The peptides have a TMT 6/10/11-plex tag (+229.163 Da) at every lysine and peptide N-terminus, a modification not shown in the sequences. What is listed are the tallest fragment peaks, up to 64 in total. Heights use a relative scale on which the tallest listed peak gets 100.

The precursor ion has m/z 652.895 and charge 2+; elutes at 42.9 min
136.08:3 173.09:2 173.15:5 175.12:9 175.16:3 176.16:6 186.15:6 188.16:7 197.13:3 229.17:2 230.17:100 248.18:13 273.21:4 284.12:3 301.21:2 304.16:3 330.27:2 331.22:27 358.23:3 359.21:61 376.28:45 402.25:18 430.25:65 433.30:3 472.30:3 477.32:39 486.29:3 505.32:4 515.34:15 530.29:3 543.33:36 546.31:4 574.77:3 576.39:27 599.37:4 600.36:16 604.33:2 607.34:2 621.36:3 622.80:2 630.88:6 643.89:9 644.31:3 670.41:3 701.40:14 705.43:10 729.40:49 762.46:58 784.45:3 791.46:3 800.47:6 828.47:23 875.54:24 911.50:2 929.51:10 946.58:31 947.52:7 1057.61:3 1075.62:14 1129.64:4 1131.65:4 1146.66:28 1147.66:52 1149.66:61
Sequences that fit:
1. EAIGEVTK [0.99]
Monoisotopic mass: 1303.7753 Da
Cleavages seen: 7 of 7
Precursor neutral mass: 1303.775 Da
Peaks accounted for: 230.17 (tag ion), 331.22 (a1), 359.21 (b1), 376.28 (y1), 402.25 (a2), 430.25 (b2), 477.32 (y2), 515.34 (a3), 543.33 (b3), 576.39 (y3), 600.36 (b4), 643.89 (precursor-H2O++), 701.40 (a5), 705.43 (y4), 729.40 (b5), 762.46 (y5), 800.47 (a6), 828.47 (b6), 875.54 (y6), 911.50 (b7-H2O), 929.51 (b7), 946.58 (y7)

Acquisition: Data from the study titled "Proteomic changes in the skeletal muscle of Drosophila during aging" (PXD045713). Sample from Drosophila melanogaster. The sample: run type: fraction series; strain: w1118; material: thorax (skeletal muscle), male; mixed conditions: age 1 week and 8 weeks; fraction: 8. Digestion was done with trypsin. Precursors were fragmented using HCD; instrument: Orbitrap Fusion.